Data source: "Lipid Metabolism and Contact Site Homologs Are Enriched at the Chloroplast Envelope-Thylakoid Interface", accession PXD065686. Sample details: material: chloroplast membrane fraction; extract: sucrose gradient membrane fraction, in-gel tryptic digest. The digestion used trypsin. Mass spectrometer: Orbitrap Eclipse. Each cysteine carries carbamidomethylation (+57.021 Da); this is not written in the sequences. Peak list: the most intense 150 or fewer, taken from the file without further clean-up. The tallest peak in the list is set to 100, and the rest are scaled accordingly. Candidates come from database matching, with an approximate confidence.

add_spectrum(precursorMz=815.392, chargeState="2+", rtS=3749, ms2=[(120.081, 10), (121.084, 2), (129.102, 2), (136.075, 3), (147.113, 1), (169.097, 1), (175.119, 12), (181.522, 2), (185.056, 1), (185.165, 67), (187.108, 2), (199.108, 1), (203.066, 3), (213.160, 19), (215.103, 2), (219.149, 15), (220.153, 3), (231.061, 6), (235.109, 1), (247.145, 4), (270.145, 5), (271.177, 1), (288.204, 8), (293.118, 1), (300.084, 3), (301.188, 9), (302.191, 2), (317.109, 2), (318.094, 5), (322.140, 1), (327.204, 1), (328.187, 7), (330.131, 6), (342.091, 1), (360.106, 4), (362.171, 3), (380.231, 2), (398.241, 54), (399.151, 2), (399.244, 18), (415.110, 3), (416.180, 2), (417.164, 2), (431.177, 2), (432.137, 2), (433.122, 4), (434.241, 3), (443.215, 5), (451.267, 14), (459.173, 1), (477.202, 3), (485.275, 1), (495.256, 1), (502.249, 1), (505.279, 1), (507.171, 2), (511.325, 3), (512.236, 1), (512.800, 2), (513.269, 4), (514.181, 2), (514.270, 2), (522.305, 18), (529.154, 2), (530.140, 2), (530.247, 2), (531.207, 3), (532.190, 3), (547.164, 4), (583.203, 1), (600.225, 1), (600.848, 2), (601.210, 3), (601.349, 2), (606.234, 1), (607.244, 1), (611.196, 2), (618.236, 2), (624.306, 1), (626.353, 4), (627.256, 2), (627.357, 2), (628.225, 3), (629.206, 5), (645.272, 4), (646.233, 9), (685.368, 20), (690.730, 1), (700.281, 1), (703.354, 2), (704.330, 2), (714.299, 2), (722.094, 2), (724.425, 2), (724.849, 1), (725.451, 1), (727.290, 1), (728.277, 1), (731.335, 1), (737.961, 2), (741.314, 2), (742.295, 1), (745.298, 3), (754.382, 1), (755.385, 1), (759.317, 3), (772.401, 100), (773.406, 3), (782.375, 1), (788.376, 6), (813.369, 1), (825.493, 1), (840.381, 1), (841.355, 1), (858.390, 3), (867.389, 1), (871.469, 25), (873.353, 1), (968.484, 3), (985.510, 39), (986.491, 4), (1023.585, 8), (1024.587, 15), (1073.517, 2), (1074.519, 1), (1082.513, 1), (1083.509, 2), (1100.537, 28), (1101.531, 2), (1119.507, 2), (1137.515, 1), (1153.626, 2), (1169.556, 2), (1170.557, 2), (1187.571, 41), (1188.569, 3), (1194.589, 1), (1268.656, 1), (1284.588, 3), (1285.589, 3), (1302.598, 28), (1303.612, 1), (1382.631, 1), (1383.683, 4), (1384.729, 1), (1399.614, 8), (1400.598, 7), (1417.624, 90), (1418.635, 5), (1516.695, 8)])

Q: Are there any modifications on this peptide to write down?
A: No, there is none to report.

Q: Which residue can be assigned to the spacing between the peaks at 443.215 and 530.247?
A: Between the peaks lies a gap of 87.032, matching serine (S), for which the residue mass is 87.032.

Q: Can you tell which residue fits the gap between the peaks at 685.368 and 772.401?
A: The gap amounts to 87.033; the matching residue is serine (S) at residue mass 87.032.

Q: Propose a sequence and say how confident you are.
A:
1. IVDDSDNVSYAYLR (confidence 99%)

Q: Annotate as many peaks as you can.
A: 136.075 is Y immonium | 169.097 is internal VS-H2O | 175.119 is y1 | 185.056 is internal DS-H2O | 185.165 is a2 | 187.108 is internal VS | 203.066 is internal DS | 213.160 is b2 | 215.103 is internal VD | 231.061 is internal DD | 235.109 is internal YA | 271.177 is y2-NH3 | 288.204 is y2 | 300.084 is internal DDS-H2O | 317.109 is internal SDN | 318.094 is internal DDS | 322.140 is internal SYA | 328.187 is b3 | 330.131 is internal VDD | 416.180 is internal SDNV | 417.164 is internal VDDS | 432.137 is internal DSDN | 433.122 is internal DDSD | 434.241 is y3-NH3 | 443.215 is b4 | 451.267 is y3 | 502.249 is a5 | 505.279 is y4-NH3 | 512.236 is b5-H2O | 522.305 is y4 | 530.247 is b5 | 645.272 is b6 | 685.368 is y5 | 741.314 is b7-H2O | 742.295 is b7-NH3 | 759.317 is b7 | 772.401 is y6 | 773.406 is y6 isotope | 840.381 is b8-H2O | 841.355 is b8-NH3 | 858.390 is b8 | 871.469 is y7 | 968.484 is y8-NH3 | 985.510 is y8 | 1083.509 is y9-NH3 | 1100.537 is y9 | 1169.556 is y10-H2O | 1170.557 is y10-H2O isotope | 1187.571 is y10 | 1188.569 is y10 isotope | 1284.588 is y11-H2O | 1285.589 is y11-H2O isotope | 1302.598 is y11 | 1303.612 is y11 isotope | 1399.614 is y12-H2O | 1400.598 is y12-NH3 | 1417.624 is y12 | 1418.635 is y12 isotope | 1516.695 is y13
Probably co-isolated: FVDDEPTTGGVIPPGK [z=2] - 147.113 is y1 | 247.145 is b2 | 301.188 is y3 | 362.171 is b3 | 398.241 is y4 | 477.202 is b4 | 511.325 is y5 | 1023.585 is y11